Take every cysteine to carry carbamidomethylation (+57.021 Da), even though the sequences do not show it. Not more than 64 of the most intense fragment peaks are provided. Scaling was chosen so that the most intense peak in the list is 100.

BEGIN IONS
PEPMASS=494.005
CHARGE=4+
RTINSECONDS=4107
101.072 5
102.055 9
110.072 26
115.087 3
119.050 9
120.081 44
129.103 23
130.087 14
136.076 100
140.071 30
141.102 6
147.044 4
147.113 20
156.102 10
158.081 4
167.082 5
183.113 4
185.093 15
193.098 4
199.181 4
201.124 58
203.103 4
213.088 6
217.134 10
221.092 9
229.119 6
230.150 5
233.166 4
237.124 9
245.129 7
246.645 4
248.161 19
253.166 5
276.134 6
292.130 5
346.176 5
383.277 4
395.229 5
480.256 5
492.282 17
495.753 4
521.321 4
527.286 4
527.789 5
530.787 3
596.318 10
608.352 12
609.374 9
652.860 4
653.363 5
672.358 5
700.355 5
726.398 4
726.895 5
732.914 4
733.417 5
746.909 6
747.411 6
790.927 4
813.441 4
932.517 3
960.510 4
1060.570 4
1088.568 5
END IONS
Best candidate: ETYGAFLHRYGSVPFTK
Chance of being right: 99%
Mods: none; Formula: C93H133N23O25; Calculated mass: 1971.9843 Da; Matched intensity: 58%
Peak assignments:
a1 102.055
immonium H 110.072
immonium F 120.081
y1-H2O 129.103
y1-NH3 130.087
immonium Y 136.076
y1 147.113
internal YG-CO 193.098
a2 203.103
b2-H2O 213.088
internal PF-CO 217.134
internal YG 221.092
y2-H2O 230.150
internal PF 245.129
y4^2 246.645
y2 248.161
internal GAF 276.134
internal YGA 292.130
internal PFT 346.176
y3 395.229
y4 492.282
y14^3 527.286
y9^2 527.789
y10^2 596.318
y11^2 652.860
y11^2 isotope 653.363
y12^2 726.398
y12^2 isotope 726.895

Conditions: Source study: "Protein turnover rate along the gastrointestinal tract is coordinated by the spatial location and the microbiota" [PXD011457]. The sample under study is from Mus musculus. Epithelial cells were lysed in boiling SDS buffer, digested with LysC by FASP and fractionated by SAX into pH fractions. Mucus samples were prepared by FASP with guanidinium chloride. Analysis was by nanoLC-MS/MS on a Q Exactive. Sample details: fraction: SAX fraction pH 3. The peptide ions were fragmented by HCD.